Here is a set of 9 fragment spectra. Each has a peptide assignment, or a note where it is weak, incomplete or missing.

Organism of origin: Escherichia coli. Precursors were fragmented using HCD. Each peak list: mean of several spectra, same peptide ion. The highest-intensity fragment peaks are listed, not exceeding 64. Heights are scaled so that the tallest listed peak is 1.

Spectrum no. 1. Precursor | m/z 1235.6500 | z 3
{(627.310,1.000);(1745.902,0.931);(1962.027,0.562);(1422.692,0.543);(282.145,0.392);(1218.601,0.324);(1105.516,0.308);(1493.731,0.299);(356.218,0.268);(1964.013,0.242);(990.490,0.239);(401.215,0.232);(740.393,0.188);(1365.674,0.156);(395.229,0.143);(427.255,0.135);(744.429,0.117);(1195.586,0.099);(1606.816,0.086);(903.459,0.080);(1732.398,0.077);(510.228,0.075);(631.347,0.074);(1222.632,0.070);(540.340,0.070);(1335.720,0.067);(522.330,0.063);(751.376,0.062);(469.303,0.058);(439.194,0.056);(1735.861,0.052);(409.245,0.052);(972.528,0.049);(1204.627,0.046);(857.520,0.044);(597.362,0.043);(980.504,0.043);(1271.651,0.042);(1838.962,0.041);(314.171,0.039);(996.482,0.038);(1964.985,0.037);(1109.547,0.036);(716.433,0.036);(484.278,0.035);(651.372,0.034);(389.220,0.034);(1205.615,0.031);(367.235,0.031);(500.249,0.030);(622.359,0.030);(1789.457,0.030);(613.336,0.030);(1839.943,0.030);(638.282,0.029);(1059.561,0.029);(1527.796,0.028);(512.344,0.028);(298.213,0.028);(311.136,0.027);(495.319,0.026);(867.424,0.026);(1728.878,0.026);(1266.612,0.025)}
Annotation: 751.38: y14 2+; 1728.88: y17; 1732.40: y33 2+; 1838.96: y18-H2O; 1839.94: y18-NH3; 1204.63: b12-NH3; 980.50: b18-NH3 2+; 1205.62: b12-NH3 iso1
Matches: {"QLPEAITQAVIGRPINFQGLGGDEANTQAQGILER": "low"}

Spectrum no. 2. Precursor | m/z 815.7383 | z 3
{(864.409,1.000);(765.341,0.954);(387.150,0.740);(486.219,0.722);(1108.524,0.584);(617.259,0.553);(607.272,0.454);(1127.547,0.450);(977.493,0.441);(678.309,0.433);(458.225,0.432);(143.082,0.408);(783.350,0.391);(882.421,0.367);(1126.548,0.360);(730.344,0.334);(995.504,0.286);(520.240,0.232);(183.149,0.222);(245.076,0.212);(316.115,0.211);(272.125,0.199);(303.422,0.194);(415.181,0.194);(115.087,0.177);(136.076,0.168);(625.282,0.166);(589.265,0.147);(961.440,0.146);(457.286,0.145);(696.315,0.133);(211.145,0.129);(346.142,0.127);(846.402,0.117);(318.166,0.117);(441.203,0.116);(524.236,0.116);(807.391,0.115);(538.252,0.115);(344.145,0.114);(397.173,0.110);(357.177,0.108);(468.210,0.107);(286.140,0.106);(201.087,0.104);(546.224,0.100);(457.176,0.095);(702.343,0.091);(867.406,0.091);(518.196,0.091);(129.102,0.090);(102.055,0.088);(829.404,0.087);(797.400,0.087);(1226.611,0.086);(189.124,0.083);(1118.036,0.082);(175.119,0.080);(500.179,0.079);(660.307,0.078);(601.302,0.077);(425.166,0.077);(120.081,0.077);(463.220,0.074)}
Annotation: 175.12: y1; 846.40: y7; 961.44: y8; 1108.52: y9; 1118.04: y20 2+; 211.15: b2; 797.40: b7; 357.18: y6-H2O 2+; 829.40: y7-NH3; 415.18: y7-NH3 2+; 546.22: y9-NH3 2+; 1127.55: b21-NH3 2+; 183.15: a2; 102.06: imm E; 120.08: imm F
Matches: {"PLTEVEQKAANGVFDDTNVQNR": "high"}

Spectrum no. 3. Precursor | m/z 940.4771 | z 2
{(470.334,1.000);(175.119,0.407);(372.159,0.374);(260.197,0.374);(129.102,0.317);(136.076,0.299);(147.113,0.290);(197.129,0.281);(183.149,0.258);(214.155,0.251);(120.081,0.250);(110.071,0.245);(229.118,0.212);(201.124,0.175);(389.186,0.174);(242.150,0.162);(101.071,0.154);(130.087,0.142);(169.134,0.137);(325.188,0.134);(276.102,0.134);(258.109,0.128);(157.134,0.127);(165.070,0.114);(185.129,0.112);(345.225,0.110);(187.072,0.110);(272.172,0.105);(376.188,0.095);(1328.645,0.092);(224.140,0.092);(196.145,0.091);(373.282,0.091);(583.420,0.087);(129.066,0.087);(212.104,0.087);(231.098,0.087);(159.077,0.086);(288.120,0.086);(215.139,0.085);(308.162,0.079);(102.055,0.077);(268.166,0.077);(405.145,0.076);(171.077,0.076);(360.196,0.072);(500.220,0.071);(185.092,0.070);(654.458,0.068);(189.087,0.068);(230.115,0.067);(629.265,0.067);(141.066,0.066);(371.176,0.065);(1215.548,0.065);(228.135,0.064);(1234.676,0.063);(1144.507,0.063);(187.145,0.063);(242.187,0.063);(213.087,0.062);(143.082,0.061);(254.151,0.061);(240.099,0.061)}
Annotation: 147.11: y1; 260.20: y2; 373.28: y3; 470.33: y4; 583.42: y5; 654.46: y6; 1234.68: y11; 242.15: b2; 389.19: b3; 129.10: y1-H2O; 130.09: y1-NH3; 242.19: y2-H2O; 224.14: b2-H2O; 325.19: b3-CH4SO; 371.18: b3-H2O; 372.16: b3-NH3; 500.22: b4-NH3; 629.27: b5-NH3; 101.07: a1; 214.16: a2; 157.13: AL-CO internal; 159.08: DA-CO internal; 185.13: AL internal; 187.07: DA internal; 230.12: QE-CO internal; 240.10: QE-H2O internal; 258.11: QE internal; 276.10: M(ox)Q internal; 288.12: TDA internal; 405.15: M(ox)QE internal; 102.06: imm E; 136.08: imm Y
Matches: {"QLM(ox)QESNYTDALPLLK": "very high"}

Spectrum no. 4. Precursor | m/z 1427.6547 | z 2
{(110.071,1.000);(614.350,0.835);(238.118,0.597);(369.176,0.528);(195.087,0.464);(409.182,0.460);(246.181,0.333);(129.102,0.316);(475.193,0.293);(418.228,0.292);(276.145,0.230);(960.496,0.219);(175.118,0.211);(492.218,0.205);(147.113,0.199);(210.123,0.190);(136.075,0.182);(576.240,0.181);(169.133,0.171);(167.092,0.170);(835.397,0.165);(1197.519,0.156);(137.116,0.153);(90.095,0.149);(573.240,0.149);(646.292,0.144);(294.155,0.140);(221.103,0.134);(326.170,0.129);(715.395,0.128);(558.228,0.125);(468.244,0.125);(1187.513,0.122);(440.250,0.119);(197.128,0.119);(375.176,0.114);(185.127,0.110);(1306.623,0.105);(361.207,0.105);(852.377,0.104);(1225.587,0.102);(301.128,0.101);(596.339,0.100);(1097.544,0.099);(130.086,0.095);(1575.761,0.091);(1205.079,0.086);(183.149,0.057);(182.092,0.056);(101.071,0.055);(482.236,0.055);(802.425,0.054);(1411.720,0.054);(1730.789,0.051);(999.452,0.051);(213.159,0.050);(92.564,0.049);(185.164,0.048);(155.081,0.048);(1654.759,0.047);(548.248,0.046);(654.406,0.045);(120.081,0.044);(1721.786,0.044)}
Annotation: 147.11: y1; 246.18: y2; 361.21: y3; 418.23: y4; 614.35: y6; 715.40: y7; 802.43: y8; 960.50: y10; 1575.76: y15; 1306.62: y25 2+; 129.10: y1-H2O; 130.09: y1-NH3; 596.34: y6-H2O; 294.16: HGV internal; 326.17: PID internal; 369.18: PVGD internal; 409.18: HGVD internal; 468.24: PVGDV internal; 110.07: imm H; 136.08: imm Y
Matches: {"Q(pyro)MAMHGVDTPIDYLN(deam)SHGTSTPVGDVK": "high"}

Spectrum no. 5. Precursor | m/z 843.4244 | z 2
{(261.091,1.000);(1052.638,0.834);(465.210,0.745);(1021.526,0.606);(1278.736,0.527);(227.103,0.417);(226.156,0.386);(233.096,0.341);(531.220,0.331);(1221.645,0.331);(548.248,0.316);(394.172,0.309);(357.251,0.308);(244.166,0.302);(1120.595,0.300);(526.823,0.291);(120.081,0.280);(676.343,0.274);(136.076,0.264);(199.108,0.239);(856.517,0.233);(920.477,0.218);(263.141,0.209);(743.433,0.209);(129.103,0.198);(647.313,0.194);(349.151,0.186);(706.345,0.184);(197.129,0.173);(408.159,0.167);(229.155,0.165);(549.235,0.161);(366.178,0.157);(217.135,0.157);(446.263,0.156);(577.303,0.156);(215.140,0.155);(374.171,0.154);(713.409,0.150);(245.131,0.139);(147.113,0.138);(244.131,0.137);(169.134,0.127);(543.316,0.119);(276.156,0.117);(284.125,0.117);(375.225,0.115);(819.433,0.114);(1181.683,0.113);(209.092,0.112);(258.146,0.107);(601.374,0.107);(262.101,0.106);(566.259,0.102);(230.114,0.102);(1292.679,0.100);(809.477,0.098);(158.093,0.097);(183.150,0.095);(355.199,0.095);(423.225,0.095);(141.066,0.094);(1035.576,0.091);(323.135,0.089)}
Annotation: 147.11: y1; 276.16: y2; 375.23: y3; 446.26: y4; 577.30: y5; 706.35: y6; 819.43: y7; 920.48: y8; 1021.53: y9; 1120.60: y10; 1221.65: y11; 1292.68: y12; 209.09: b2; 394.17: b4; 465.21: b5; 566.26: b6; 129.10: y1-H2O; 258.15: y2-H2O; 548.25: b6-H2O; 549.24: b6-NH3; 647.31: b7-H2O; 366.18: a4; 374.17: IEM internal
Matches: {"Q(pyro)PANATVTTIEMAVEK": "very high"}

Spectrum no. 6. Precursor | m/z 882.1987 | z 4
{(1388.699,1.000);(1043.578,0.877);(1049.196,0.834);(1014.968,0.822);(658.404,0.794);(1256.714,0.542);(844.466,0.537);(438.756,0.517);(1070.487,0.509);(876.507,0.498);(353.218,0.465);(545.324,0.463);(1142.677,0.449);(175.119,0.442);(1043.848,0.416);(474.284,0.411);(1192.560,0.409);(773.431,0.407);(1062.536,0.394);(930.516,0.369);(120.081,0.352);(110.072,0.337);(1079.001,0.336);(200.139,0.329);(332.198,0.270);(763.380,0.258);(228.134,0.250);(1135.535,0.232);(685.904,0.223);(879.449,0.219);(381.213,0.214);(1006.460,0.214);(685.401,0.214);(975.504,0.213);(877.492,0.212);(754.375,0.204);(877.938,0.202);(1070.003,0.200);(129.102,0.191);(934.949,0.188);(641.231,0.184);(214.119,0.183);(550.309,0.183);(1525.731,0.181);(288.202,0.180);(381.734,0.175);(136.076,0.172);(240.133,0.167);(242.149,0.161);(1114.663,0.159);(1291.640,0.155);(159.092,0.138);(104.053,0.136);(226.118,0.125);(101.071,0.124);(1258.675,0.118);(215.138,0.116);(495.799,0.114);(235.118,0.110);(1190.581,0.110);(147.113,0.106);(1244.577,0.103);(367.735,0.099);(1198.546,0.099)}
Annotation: 175.12: y1; 288.20: y2; 474.28: y3; 545.32: y4; 658.40: y5; 773.43: y6; 844.47: y7; 975.50: y8; 1062.54: y9; 1190.58: y10; 1291.64: y11; 1388.70: y12; 1525.73: y13; 763.38: y13 2+; 934.95: y16 2+; 1014.97: y17 2+; 1079.00: y18 2+; 1135.54: y19 2+; 1192.56: y20 2+; 1049.20: y27 3+; 381.21: b4; 930.52: b9; 1142.68: b11; 1256.71: b12; 685.40: b13 2+; 754.38: y13-H2O 2+; 1006.46: y17-NH3 2+; 1070.00: y18-H2O 2+; 1070.49: y18-NH3 2+; 240.13: a3; 353.22: a4; 1114.66: a11; 877.94: prec-NH3 4+; 200.14: NL-CO internal; 214.12: VN internal; 226.12: PQ internal; 228.13: NL internal; 235.12: HP internal; 242.15: LQ internal; 550.31: PQRPA internal; 101.07: imm Q; 104.05: imm M; 110.07: imm H; 159.09: imm W; 685.90: b13 2+ iso1
Matches: {"Q(pyro)GVLPQRPALVNLQC(cam)DIDHPTQSMADLAWLR": "very high"}

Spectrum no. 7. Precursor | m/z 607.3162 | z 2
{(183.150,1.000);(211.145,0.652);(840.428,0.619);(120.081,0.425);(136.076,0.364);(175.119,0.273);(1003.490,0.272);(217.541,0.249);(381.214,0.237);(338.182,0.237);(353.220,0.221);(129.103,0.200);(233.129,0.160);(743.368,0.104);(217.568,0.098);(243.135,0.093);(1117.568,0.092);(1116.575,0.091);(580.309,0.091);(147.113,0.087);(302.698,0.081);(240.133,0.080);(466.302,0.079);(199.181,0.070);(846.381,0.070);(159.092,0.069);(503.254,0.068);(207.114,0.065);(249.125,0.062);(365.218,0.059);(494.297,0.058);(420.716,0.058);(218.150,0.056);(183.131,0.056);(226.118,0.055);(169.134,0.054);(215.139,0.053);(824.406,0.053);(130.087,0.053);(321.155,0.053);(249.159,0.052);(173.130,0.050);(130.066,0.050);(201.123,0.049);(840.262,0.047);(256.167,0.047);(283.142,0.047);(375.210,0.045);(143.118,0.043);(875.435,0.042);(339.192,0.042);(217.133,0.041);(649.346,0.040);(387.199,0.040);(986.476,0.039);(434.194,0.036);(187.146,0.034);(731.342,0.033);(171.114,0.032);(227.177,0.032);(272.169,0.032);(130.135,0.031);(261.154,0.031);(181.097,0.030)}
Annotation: 175.12: y1; 338.18: y2; 580.31: y4; 743.37: y5; 840.43: y6; 420.72: y6 2+; 1003.49: y7; 1116.58: y8; 211.15: b2; 321.16: y2-NH3; 183.15: a2; 215.14: LE-CO internal; 243.14: LE internal; 503.25: PYLE internal; 136.08: imm Y; 1117.57: y8 iso1
Matches: {"PLYPYLEYR": "very high"}

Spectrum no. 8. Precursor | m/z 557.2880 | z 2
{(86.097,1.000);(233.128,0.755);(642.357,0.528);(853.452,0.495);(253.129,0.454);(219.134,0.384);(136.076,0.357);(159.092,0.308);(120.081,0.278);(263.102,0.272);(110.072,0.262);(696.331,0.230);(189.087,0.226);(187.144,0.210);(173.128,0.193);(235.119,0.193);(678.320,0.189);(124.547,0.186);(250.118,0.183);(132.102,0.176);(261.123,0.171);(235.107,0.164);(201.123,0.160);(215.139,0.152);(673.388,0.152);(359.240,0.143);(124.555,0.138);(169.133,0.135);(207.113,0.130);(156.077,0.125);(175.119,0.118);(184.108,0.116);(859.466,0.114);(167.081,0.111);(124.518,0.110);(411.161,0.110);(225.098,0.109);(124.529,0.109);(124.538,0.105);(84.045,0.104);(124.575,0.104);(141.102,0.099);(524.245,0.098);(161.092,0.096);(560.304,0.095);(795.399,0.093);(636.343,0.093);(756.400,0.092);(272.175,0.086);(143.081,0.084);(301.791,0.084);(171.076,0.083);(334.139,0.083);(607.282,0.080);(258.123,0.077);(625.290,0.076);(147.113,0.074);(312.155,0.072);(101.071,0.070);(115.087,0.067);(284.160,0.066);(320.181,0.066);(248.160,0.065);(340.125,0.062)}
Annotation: 175.12: y1; 359.24: y3; 642.36: y6; 756.40: y7; 853.45: y8; 261.12: b2; 233.13: a2; 86.10: imm L/I; 136.08: imm Y
Matches: {"PYPNPADIAR": "very high"}

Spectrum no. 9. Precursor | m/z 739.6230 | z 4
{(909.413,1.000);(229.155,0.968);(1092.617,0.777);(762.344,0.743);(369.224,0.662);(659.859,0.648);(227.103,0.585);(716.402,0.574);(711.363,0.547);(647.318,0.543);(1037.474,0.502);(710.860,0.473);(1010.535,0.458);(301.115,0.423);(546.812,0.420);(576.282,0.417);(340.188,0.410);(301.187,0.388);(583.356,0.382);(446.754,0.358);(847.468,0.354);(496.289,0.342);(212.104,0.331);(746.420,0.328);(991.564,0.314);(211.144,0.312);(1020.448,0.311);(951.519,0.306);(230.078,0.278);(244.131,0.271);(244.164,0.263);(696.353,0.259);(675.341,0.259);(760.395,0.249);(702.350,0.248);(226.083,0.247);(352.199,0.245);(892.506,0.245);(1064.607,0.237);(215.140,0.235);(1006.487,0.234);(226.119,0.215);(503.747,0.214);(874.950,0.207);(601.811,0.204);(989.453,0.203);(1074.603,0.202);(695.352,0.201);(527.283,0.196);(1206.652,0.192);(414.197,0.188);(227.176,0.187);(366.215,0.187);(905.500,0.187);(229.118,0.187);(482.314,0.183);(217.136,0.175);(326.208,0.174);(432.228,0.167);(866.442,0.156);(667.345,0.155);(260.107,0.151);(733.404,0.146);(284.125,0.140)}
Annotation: 244.16: y2; 301.19: y3; 432.23: y4; 576.28: y6; 647.32: y7; 762.34: y8; 909.41: y9; 1037.47: y10; 892.51: b8; 446.75: b8 2+; 991.56: b9; 496.29: b9 2+; 1092.62: b10; 546.81: b10 2+; 659.86: b12 2+; 716.40: b13 2+; 1020.45: y10-NH3; 1074.60: b10-H2O; 211.14: PL internal; 227.10: PE internal; 227.18: LL internal; 260.11: MQ internal; 340.19: PEL internal; 696.35: PELLNE internal
Matches: {"PTQRPLAQVTPELLNEMQFDAGSMGPK": "very high"}